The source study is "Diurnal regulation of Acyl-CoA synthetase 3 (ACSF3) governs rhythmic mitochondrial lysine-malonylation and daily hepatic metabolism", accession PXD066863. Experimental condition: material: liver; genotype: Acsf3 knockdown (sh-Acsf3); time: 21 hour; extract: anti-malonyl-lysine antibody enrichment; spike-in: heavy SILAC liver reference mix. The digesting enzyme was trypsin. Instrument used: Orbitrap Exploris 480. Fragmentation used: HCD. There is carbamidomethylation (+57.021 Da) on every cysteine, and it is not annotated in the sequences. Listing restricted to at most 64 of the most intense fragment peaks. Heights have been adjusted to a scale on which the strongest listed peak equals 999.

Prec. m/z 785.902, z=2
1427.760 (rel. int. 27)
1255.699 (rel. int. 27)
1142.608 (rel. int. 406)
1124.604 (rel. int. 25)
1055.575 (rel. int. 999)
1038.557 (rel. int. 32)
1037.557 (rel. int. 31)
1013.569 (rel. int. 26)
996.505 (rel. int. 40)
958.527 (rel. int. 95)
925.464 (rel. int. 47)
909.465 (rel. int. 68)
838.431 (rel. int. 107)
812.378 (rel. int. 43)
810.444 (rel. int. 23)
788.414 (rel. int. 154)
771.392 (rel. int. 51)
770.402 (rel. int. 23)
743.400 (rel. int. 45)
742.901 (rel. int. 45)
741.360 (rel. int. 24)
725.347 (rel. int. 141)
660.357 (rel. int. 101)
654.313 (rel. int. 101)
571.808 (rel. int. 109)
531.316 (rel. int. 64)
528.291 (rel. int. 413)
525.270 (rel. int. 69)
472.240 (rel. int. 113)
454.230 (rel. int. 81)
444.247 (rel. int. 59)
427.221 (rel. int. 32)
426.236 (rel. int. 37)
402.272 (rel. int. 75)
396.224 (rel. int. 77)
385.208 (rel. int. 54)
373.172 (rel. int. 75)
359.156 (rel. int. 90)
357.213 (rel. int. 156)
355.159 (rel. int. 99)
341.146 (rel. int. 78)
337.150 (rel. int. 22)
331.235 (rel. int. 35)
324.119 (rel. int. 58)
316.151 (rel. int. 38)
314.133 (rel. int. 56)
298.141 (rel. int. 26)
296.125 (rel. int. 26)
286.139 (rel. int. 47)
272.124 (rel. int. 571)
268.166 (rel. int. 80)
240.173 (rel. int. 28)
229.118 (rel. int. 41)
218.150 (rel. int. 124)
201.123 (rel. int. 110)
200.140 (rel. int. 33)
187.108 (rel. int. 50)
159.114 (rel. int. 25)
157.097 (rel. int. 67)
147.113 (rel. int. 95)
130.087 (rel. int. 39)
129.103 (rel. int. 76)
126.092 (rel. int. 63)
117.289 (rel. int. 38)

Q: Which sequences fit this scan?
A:
1. VGDLSPK(+86.00)QEEALAK | secure

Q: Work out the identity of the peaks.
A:
m/z 272.124: b3
m/z 357.213: a4
m/z 788.414: y7
m/z 218.150: y2
m/z 472.240: b5
m/z 201.123: y2-NH3
m/z 660.357: y6
m/z 147.113: y1
m/z 454.230: b5-H2O
m/z 129.103: a2
m/z 402.272: y4
m/z 373.172: internal-GDLS
m/z 157.097: b2
m/z 531.316: y5
m/z 444.247: a5
m/z 385.208: b4
m/z 771.392: y7-NH3
m/z 286.139: internal-GDL
m/z 130.087: y1-NH3
m/z 316.151: internal-DLS
m/z 331.235: y3
m/z 200.140: y2-H2O
m/z 298.141: internal-DLS-H2O
m/z 770.402: y7-H2O

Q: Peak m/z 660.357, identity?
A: The identity of the m/z 660.357 peak is y6: the last 6 residues (EEALAK), charge 1+.

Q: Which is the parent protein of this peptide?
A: SEC14-like protein 2 (Sec14l2, Q99J08), residues 5 to 18.

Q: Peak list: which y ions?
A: y1, y2, y3, y4, y5, y6 and y7.